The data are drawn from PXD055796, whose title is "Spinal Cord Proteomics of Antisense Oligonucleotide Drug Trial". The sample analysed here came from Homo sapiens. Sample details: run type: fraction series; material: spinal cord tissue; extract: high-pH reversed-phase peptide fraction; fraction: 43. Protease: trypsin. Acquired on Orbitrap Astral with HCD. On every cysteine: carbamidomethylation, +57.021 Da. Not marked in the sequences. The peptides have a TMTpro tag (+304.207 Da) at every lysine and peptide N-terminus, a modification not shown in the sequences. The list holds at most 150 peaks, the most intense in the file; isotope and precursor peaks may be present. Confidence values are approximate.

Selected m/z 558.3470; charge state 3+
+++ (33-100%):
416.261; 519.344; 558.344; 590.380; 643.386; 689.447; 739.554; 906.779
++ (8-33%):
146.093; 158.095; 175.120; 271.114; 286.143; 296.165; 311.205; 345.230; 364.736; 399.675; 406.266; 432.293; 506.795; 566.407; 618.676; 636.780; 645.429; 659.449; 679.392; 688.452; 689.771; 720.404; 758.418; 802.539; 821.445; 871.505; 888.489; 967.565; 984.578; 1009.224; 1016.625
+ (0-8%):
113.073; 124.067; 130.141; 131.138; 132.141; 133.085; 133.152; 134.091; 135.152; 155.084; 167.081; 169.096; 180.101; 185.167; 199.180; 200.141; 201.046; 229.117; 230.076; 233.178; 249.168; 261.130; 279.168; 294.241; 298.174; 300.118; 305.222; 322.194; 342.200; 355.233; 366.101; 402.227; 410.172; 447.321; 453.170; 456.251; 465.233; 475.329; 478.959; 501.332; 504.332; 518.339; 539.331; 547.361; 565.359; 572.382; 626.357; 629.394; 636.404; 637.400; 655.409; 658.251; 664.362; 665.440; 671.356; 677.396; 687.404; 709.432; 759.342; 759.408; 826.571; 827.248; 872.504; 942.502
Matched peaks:
- y1 +R, 175.12
- y3 +LQ, 416.26
- y5 +NI, 643.39
- y5++, 322.19
- y6 +D, 758.42
- y7 +L, 871.51
- y8 +L, 984.58
- b1 +T, 406.27
- b2 +L, 519.34
- b3 +A, 590.38
- b4 +V, 689.45
- b5 +L, 802.54
- y1-NH3, 158.10
- y5-NH3, 626.36
- y8-NH3, 967.57
- b2-H2O, 501.33
- b3-H2O, 572.38
- parent+++, 558.34
- internal LD, 229.12
- internal DN, 230.08
- internal LLD, 342.20
- internal ILQ, 355.23
- reporter, 130.14
- reporter, 131.14
- reporter, 132.14
- reporter, 133.15
- reporter, 135.15
- y7 isotope, 872.50
Peptide: TLAVLLDNILQR, 0.99
Formula: C69[13C]7H134N18[15N]2O21
Explained intensity: 49%
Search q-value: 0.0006